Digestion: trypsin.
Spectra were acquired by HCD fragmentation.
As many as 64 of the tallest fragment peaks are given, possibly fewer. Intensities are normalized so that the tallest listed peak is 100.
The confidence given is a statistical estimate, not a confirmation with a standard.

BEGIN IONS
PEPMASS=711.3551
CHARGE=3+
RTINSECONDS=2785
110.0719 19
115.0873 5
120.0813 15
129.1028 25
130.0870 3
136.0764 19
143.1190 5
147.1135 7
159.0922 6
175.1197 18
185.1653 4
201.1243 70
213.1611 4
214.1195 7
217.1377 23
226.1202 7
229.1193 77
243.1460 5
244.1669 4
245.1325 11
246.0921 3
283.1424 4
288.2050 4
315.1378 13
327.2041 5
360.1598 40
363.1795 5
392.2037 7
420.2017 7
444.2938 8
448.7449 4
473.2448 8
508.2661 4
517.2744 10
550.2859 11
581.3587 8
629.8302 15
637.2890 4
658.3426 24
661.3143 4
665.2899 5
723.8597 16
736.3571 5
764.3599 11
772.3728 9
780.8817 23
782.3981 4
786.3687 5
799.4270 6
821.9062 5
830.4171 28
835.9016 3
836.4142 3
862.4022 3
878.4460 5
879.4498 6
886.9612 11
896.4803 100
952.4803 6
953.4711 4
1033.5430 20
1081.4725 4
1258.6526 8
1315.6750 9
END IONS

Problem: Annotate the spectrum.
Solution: y1 +R 175.1197, y2 +L 288.2050, y4 +GV 444.2938, y5 +H 581.3587, y7 +SM 799.4270, y8 +P 896.4803, y8^2 448.7449, y9 +H 1033.5430, y9^2 517.2744, y11 +PQ 1258.6526, y11^2 629.8302, y12 +G 1315.6750, y12^2 658.3426, y13^2 +M 723.8597, y14^2 +N 780.8817, y15^2 +V 830.4171, y16^2 +I 886.9612, y17^2 +M 952.4803, b2 +DL 229.1193, b3 +M 360.1598, b4 +I 473.2448, y7-17 782.3981, y8-17 879.4498, y9-18^2 508.2661, y14-17^2 772.3728, y15-17^2 821.9062, y16-17^2 878.4460, b9-18 953.4711, a2 201.1243, internal IV-28 185.1653, internal IV 213.1611, internal VN 214.1195, internal LM-28 217.1377, internal PQ 226.1202, internal LM 245.1325, internal NM 246.0921, internal GPQ 283.1424, internal IVN 327.2041, internal PQH 363.1795, internal GPQH 420.2017, Imm-H 110.0719

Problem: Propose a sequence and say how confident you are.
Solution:
  DLMIVNMGPQHPSMHGVLR - firm

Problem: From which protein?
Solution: NAD(P)H-quinone oxidoreductase subunit H, chloroplastic (ndhH, Q95H42), residues 9 to 27 (other genes whose proteins hold it: 6).